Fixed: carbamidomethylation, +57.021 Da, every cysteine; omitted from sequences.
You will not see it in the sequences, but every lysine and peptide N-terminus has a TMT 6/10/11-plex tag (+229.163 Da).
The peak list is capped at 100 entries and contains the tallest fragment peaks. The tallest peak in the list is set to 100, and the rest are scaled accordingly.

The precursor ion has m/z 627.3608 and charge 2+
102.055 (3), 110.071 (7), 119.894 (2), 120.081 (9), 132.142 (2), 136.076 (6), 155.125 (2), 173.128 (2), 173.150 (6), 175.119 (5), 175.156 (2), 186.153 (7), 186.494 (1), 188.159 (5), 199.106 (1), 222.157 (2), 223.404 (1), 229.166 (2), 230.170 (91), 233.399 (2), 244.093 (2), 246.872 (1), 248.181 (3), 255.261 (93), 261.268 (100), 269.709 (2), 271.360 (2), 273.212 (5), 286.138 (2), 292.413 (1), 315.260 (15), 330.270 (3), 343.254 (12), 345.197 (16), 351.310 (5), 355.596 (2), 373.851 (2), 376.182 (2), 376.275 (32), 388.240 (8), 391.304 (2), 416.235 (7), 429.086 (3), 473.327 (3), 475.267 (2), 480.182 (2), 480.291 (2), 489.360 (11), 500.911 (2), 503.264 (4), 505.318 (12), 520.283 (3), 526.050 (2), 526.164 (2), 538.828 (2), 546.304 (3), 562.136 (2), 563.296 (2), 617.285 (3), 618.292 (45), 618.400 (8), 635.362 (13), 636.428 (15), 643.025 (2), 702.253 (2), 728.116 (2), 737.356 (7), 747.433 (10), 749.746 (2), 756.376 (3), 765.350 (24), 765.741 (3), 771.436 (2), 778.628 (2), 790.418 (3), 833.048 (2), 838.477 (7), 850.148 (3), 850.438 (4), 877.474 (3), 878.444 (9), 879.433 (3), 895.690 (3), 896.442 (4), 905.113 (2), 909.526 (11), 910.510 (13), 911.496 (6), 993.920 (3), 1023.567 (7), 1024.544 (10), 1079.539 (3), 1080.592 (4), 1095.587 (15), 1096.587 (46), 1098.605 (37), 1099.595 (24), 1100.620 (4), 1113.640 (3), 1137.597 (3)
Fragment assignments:
m/z 376.275: y1 +K
m/z 489.360: y2 +L
m/z 636.428: y3 +F
m/z 838.477: y5 +SD
m/z 909.526: y6 +A
m/z 345.197: b1 +D
m/z 416.235: b2 +A
m/z 503.264: b3 +S
m/z 618.292: b4 +D
m/z 765.350: b5 +F
m/z 878.444: b6 +L
m/z 388.240: a2
m/z 475.267: a3
m/z 120.081: imm(F)
m/z 230.170: intact tag
Putative peptide: DASDFLK (fairly high)
Mods: only the fixed ones; Molecular formula: C51[13C]8H94N10[15N]2O17; Theoretical neutral mass: 1252.7069 Da; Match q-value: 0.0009; Source protein: Cilia- and flagella-associated protein 99 (MGAL_10B049792, A0A8B6FQK5); Organism: Mytilus galloprovincialis; Measured neutral mass: 1252.707 Da; Order not shown by the fragments: none

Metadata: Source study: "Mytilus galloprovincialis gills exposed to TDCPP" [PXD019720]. organism=Mytilus galloprovincialis. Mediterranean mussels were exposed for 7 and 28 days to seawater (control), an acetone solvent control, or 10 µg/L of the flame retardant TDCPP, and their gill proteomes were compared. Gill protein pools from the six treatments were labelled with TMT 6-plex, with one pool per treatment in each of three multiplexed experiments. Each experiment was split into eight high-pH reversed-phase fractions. Experimental condition: run type: fraction series; material: gills; mixed conditions: control, solvent control (acetone) and TDCPP 10 µg/L at 7 and 28 days; extract: high pH reversed-phase peptide fraction; fraction: fraction 4. Cleaved with trypsin. Instrument for these spectra: LTQ Orbitrap Elite.